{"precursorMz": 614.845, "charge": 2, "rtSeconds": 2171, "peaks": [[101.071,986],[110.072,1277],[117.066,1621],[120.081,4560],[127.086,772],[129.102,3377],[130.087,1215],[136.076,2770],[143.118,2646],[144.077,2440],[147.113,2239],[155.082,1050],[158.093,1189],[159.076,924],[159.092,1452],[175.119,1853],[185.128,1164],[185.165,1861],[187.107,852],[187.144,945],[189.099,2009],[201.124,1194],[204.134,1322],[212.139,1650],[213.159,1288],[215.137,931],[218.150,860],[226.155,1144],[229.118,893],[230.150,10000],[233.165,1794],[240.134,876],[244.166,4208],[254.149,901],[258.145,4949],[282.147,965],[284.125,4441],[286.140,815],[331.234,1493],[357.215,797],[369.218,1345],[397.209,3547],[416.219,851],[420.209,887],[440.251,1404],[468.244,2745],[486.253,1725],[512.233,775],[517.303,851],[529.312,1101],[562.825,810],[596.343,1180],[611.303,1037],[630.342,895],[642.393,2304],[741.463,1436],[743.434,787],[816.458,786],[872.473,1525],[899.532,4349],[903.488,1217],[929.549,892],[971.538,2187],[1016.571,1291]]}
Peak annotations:
147.113 y1
244.166 y2
630.342 y6
743.434 y7
872.473 y8
971.538 y9
258.145 b2
357.215 b3
486.253 b4
129.102 y1-H2O
130.087 y1-NH3
226.155 y2-H2O
240.134 b2-H2O
468.244 b4-H2O
117.066 a1
230.150 a2
Candidate: [+57.0215]-SLVEIADTVPK
Conf.: 65%
Measured neutral mass: 1227.675 Da

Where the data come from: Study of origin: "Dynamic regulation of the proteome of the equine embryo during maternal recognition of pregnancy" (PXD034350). The analysed material came from Equus caballus. Recorded for this sample: material: embryo (conceptus). Enzymatic digestion was performed using trypsin. These are HCD spectra acquired on Q Exactive HF.